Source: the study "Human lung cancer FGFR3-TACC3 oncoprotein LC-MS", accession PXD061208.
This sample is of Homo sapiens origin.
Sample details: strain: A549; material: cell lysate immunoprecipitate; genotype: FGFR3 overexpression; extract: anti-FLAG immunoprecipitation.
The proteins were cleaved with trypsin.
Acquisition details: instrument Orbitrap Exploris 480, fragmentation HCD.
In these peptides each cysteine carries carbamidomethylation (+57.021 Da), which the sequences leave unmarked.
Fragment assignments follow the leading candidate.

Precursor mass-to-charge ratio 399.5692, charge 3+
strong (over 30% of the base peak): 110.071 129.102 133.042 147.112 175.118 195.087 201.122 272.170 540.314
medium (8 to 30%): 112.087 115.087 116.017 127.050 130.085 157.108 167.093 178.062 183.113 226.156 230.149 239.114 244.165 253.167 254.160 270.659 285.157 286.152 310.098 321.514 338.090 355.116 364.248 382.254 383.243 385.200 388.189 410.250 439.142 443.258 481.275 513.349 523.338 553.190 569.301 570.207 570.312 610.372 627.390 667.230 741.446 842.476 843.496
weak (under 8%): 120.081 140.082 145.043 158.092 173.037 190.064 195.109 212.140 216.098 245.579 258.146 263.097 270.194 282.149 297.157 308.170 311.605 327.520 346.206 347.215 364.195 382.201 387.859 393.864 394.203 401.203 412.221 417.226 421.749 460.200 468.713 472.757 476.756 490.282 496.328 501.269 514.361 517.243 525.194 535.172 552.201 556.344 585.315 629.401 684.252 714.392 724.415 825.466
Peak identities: 147.112 y(1) +K | 346.206 y(3) +AQ | 443.258 y(4) +P | 540.314 y(5) +P | 270.659 y(5)^2 | 230.149 b(2) +TK | 556.344 b(5) +KPT | 129.102 y(1)-H2O | 130.085 y(1)-NH3 | 258.146 y(2)-NH3 | 212.140 b(2)-H2O
Peptide candidates:
1. TKKPTTPPAQK [90%]
PTMs: none; Elemental formula: C53H93N15O16; Theoretical neutral mass: 1195.6925 Da; Precursor error: -5.6 ppm; Matched intensity: 19%; Protein: Zinc finger protein 64 (ZFP64, Q9NTW7); Position in protein: 132-142; Species: Homo sapiens; Precursor neutral mass: 1195.686 Da; Stretches of unproven order: T1-K2, K3-T5, A9-Q10